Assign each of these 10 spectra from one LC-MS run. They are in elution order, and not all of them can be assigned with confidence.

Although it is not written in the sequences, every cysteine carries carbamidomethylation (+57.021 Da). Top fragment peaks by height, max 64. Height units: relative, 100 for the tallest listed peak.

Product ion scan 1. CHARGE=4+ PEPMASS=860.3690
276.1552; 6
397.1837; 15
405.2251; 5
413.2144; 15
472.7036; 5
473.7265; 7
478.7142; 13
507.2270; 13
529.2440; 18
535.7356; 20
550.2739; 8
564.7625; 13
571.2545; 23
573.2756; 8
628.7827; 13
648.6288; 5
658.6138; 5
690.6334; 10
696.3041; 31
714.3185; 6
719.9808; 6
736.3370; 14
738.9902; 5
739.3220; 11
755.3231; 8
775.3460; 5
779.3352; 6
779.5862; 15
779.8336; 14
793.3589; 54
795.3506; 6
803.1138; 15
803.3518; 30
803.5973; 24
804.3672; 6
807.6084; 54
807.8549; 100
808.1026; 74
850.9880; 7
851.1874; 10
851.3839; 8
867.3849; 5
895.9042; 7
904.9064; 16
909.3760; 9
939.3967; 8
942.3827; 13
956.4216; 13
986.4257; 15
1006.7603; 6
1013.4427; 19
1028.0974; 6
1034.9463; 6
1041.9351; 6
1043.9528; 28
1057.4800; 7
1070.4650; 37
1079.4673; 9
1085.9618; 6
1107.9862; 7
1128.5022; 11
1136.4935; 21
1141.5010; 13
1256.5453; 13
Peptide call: LPGHHDQSGQAQAMGGMGSGYDGGGYGGEHHEKK selected as M+1
P(correct): 0.50
Alternative assignments: LPGHHDQSGQAQ[Deamidated]AMGGMGSGYDGGGYGGEHHEKK (confidence 0.10); other (confidence 0.40)
Measured neutral mass: 3437.447 Da (M+1 peak)
Marked peaks for the leading candidate:
405.2251 b4
529.2440 b10 2+
564.7625 b11 2+
1057.4800 b10

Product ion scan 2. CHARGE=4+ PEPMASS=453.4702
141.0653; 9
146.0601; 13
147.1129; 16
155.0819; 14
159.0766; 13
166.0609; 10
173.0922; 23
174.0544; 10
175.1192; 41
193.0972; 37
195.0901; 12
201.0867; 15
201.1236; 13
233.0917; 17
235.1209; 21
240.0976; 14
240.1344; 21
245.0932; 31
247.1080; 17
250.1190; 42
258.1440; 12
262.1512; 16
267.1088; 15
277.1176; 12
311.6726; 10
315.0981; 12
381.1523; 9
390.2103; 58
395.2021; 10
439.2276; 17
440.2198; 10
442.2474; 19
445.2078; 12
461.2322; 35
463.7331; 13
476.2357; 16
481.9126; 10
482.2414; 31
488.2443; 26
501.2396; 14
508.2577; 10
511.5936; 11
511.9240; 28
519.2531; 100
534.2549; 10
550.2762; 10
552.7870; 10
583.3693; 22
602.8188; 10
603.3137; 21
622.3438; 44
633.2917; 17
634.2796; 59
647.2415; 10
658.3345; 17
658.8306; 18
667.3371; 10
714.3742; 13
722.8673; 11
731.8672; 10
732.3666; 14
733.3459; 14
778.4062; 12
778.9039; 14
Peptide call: NYAEQTKDKVN[Deamidated]EGASR
P(correct): 0.95
Mass error: +1.3 ppm | Cleavages seen: 11 of 15 | Measured neutral mass: 1809.852 Da | Order not shown by the fragments: N1-Y2, K7-K9, G13-A14
Marked peaks:
141.0653 internal AS-H2O
159.0766 internal AS
173.0922 internal AE-CO
175.1192 y1
201.0867 internal AE
250.1190 a2
262.1512 y2
390.2103 y4
488.2443 y13 3+
501.2396 y5-H2O
511.9240 y14 3+
519.2531 y5
552.7870 y10 2+
603.3137 y11 2+
634.2796 y6
658.3345 y12-H2O 2+
658.8306 y12-NH3 2+
667.3371 y12 2+
731.8672 y13 2+
732.3666 y13 2+ 13C
733.3459 y7

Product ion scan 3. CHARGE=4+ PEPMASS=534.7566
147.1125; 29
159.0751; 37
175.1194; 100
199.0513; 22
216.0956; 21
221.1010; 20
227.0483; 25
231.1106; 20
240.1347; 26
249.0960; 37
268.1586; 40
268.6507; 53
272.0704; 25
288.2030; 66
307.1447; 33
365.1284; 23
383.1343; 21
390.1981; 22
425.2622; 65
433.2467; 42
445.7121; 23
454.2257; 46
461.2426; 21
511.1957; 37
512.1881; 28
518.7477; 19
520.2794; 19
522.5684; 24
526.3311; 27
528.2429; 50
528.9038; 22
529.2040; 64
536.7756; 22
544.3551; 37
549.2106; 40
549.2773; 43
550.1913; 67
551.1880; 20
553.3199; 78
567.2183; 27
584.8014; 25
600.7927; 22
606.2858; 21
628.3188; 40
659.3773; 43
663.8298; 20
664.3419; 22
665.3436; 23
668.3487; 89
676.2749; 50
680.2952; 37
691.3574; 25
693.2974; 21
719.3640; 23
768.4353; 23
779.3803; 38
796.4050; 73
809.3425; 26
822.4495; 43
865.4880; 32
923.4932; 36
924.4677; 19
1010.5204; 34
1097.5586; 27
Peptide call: QHEGDLEASASSTYDLQRK selected as M+1
P(correct): 0.99
Cleavages seen: 12 of 18 | Measured neutral mass: 2134.997 Da (M+1 peak) | Order not shown by the fragments: Q1-D5, L16-R18
Marked peaks:
147.1125 y1
249.0960 b2-NH3
390.1981 y10 3+
544.3551 y4
549.2106 b5-H2O
549.2773 y9 2+
550.1913 b5-NH3
567.2183 b5
584.8014 y10 2+
628.3188 y11 2+
659.3773 y5
663.8298 y12 2+
680.2952 b6
719.3640 y13-H2O 2+
809.3425 b7
822.4495 y6
923.4932 y7
1010.5204 y8
1097.5586 y9

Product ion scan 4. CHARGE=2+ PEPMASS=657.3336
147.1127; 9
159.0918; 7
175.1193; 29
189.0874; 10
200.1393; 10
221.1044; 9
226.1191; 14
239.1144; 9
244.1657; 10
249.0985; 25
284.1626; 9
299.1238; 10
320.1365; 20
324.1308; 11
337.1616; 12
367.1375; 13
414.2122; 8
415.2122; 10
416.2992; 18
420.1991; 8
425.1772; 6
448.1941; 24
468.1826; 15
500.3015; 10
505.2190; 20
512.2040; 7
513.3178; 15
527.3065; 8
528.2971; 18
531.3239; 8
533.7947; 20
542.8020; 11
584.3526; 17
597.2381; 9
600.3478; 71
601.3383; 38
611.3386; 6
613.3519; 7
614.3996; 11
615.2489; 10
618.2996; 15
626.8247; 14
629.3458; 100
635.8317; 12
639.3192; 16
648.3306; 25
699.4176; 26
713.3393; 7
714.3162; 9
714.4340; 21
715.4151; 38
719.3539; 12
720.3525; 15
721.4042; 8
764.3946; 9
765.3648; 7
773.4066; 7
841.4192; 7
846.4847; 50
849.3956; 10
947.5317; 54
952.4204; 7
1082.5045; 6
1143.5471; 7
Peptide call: [Carbamyl]-GEHTFVPVTQR
P(correct): 0.75
Alternative assignments: other (confidence 0.25)
Measured neutral mass: 1312.653 Da
Marked peaks:
175.1193 y1
299.1238 b5-H2O 2+
367.1375 b3
468.1826 b4
533.7947 y9-H2O 2+
542.8020 y9 2+
597.2381 b5-H2O
600.3478 y5
615.2489 b5
648.3306 parent-H2O 2+
699.4176 y6
714.3162 b6
846.4847 y7
947.5317 y8

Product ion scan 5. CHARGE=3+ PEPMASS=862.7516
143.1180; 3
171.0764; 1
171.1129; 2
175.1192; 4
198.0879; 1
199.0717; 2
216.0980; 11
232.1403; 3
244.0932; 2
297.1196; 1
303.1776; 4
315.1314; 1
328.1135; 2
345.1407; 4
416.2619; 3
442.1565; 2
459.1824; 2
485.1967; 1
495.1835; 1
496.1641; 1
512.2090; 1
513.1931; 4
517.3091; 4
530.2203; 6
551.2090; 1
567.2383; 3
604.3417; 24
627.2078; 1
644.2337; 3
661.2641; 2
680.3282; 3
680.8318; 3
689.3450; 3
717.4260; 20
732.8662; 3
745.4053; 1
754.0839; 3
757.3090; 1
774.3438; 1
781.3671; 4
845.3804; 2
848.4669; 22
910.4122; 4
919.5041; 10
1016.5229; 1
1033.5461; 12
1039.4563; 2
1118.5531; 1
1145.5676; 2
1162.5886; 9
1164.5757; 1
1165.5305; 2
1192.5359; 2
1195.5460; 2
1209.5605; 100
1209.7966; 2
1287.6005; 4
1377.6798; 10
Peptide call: RGEGGQQPHEIAN[Deamidated]GLEETLCTMR selected as M+2
P(correct): 0.50
Alternative assignments: RGEGGQQPHEIANGLEETLCTMR selected as M+3 (confidence 0.40)
Measured neutral mass: 2585.233 Da (M+2 peak)
Marked peaks for the leading candidate:
175.1192 y1
244.0932 internal GEG
567.2383 y4
680.3282 y5
781.3671 y6
910.4122 y7
1039.4563 y8
1192.5359 y10-NH3
1209.5605 y10

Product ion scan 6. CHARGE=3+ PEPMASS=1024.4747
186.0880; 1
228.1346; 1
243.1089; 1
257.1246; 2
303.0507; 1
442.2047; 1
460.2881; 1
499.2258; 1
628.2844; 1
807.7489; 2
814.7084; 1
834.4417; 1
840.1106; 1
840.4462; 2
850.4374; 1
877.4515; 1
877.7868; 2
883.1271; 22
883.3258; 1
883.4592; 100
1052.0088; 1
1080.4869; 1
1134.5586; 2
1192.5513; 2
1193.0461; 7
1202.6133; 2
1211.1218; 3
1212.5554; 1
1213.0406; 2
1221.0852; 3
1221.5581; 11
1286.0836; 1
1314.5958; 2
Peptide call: GQQQWRGQGQEEEEDMSENVHKVVSR selected as M+1
P(correct): 0.50
Alternative assignments: GQQQWRGQGQEEEEDMSEN[Deamidated]VHKVVSR (confidence 0.05); other (confidence 0.45)
Measured neutral mass: 3070.402 Da (M+1 peak)
Marked peaks for the leading candidate:
186.0880 b2
442.2047 b4
460.2881 y4
628.2844 b5
1213.0406 y21-H2O 2+

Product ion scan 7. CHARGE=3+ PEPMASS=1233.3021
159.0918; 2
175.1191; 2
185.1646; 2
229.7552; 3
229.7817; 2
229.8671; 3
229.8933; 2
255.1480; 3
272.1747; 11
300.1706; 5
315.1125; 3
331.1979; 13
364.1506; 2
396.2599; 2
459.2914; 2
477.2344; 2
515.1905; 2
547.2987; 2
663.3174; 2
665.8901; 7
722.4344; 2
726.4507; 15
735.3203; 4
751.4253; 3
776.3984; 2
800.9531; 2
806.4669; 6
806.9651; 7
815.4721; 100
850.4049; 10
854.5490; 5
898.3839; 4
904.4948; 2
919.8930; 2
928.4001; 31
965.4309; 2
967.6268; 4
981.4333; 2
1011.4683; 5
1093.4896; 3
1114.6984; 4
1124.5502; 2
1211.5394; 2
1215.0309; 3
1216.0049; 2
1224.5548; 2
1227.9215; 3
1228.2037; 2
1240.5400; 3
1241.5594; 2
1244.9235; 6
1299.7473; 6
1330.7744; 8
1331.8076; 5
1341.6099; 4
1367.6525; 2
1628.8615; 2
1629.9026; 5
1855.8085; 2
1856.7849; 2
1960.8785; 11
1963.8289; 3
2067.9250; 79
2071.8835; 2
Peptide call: LSATRGVLQGNAMVLPKYNMNANEILYCTGGQGR selected as M+1
P(correct): 0.50
Alternative assignments: other (confidence 0.50)
Measured neutral mass: 3696.884 Da (M+1 peak)
Marked peaks:
175.1191 y1
735.3203 y7
898.3839 y8
1011.4683 y9
1124.5502 y10
1960.8785 y17

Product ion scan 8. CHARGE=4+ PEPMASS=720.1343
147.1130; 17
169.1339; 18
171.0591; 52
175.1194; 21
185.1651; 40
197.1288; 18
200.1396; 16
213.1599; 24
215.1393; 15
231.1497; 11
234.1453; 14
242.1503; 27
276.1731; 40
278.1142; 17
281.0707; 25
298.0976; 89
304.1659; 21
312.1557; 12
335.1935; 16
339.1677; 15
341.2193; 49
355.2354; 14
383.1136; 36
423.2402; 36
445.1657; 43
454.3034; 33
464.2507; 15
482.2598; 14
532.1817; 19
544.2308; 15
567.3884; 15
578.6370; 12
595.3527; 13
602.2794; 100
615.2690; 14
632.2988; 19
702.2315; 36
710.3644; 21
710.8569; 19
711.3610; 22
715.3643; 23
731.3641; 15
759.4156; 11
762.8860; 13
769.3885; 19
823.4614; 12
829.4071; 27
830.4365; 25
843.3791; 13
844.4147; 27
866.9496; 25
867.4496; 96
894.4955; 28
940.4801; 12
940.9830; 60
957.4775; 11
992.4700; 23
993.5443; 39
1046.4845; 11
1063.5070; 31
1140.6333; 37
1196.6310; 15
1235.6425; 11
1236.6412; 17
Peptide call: VIQLIYNSGDVKGPQTVAYNLPNDEK selected as M+2
P(correct): 0.85
Alternative assignments: other (confidence 0.15)
Cleavages seen: 10 of 25 | Measured neutral mass: 2876.508 Da (M+2 peak) | Order not shown by the fragments: V1-I2, Y6-V17, P22-E25
Marked peaks:
147.1130 y1
185.1651 a2
213.1599 b2
341.2193 b3
355.2354 internal IQL
454.3034 b4
567.3884 b5
602.2794 y5
715.3643 y6
829.4071 y7
992.4700 y8
1046.4845 y9-NH3
1063.5070 y9

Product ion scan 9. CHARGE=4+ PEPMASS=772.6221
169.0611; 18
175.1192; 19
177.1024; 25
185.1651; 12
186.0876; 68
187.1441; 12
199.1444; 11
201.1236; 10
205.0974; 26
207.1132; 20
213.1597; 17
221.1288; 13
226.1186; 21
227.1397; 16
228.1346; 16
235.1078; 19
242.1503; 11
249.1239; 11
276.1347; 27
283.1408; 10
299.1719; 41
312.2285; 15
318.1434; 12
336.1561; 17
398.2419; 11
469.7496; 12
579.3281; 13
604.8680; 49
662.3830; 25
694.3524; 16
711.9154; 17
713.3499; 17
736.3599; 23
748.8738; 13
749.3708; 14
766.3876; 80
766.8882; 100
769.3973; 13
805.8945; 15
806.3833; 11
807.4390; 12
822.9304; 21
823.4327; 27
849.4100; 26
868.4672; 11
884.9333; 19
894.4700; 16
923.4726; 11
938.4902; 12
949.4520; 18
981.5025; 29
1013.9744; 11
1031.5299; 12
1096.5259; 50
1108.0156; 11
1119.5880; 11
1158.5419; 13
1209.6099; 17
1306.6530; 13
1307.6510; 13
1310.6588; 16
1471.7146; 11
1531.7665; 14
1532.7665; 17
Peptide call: GFAFVTFTSTEEASNAMQLDGQDLHGRR selected as M+2
P(correct): 0.90
Cleavages seen: 13 of 27 | Measured neutral mass: 3086.459 Da (M+2 peak) | Order not shown by the fragments: G1-F2, F4-F7, S9-T10, M17-D20, G21-R27
Marked peaks:
175.1192 y1
177.1024 a2
205.0974 b2
276.1347 b3
318.1434 internal FTS-H2O
336.1561 internal FTS
469.7496 y8 2+
713.3499 y12 2+
748.8738 y13 2+
749.3708 y13 2+ 13C
805.8945 y14 2+
849.4100 y15 2+
884.9333 y16 2+
938.4902 y8
949.4520 y17 2+
1013.9744 y18 2+
1108.0156 y20 2+
1158.5419 y21 2+

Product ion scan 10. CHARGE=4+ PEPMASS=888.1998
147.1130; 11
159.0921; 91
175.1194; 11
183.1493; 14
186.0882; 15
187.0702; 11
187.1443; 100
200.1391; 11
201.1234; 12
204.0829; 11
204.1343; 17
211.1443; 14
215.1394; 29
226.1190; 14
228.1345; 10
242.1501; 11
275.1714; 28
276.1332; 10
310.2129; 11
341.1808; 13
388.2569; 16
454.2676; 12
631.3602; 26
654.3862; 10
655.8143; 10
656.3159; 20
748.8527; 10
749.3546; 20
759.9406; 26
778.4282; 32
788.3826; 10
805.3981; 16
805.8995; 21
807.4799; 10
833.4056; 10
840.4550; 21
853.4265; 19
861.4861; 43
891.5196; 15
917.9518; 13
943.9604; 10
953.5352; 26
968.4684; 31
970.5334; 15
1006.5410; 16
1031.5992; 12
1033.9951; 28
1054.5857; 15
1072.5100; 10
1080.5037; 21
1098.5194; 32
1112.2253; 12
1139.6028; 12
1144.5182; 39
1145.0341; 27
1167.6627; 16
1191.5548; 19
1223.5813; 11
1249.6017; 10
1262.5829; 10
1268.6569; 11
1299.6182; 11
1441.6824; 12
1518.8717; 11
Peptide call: TLPDKLSLGELWEMTEGNRDAWDIFGWIAGK selected as M+1
P(correct): 0.99
Cleavages seen: 16 of 30 | Measured neutral mass: 3548.770 Da (M+1 peak) | Order not shown by the fragments: T1-L2, P3-E10, G17-W22, G26-W27
Marked peaks:
147.1130 y1
159.0921 immonium W
183.1493 internal LP-CO
187.0702 internal GE
187.1443 a2
201.1234 internal LS
204.1343 y2
211.1443 internal LP
215.1394 b2
242.1501 internal IAG
275.1714 y3
341.1808 internal PDK
388.2569 y4
454.2676 b9-H2O 2+
631.3602 y6
654.3862 internal PDKLSL
778.4282 y7
853.4265 y15 2+
891.5196 y8
917.9518 y16 2+
968.4684 y17 2+
1006.5410 y9
1033.9951 y18 2+
1054.5857 b10
1098.5194 y19 2+
1112.2253 y29 3+
1167.6627 b11
1191.5548 y20 2+

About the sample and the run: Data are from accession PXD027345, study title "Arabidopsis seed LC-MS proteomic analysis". Sample source (organism): Arabidopsis thaliana. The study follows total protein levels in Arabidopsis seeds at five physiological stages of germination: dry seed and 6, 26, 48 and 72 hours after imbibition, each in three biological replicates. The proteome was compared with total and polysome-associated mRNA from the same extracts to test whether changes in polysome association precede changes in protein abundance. Conditions of this sample: strain: Columbia-0; material: germinating seeds; genotype: wild type; extract: total protein, chloroform/methanol precipitation, tryptic digest. The protease used was trypsin. Precursors were fragmented using HCD; instrument: Q Exactive HF.